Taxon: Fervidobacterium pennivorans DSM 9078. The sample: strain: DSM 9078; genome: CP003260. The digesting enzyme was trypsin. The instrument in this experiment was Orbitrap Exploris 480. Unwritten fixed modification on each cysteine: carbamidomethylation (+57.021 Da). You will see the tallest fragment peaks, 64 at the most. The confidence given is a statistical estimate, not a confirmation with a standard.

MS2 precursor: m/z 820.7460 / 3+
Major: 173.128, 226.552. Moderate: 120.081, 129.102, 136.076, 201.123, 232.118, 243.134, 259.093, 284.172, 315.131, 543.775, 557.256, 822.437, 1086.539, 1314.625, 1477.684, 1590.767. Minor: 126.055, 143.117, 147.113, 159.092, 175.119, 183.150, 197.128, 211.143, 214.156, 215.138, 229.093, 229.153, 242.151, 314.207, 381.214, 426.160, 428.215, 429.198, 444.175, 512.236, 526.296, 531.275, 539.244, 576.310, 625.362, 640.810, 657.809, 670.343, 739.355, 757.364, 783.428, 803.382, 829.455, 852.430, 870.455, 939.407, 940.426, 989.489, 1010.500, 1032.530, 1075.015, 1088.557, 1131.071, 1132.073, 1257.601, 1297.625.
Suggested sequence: SIIEGEQIIYGGNPCGFVLEHK 99%
Molecular formula: C110H170N28O34S
Share of listed intensity explained: 58%
Bonds covered: 14 of 21
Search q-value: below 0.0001
Precursor neutral mass: 2459.216 Da
Termini: one end was not made by the enzyme
Assignments:
mz,ion
147.113,y1
284.172,y2
526.296,y4
625.362,y5
829.455,y7
989.489,y8
1086.539,y9
543.775,y9(2+)
1257.601,y11
1314.625,y12
657.809,y12(2+)
1477.684,y13
739.355,y13(2+)
1590.767,y14
852.430,y15(2+)
201.123,b2
314.207,b3
757.364,b7
870.455,b8
129.102,y1-18
173.128,a2
214.156,internal QI-28
215.138,internal IE-28
229.093,internal GGN
242.151,internal QI
243.134,internal IE
315.131,internal GEQ
428.215,internal GEQI
429.198,internal IEGE
444.175,internal EGEQ
120.081,F immonium
136.076,Y immonium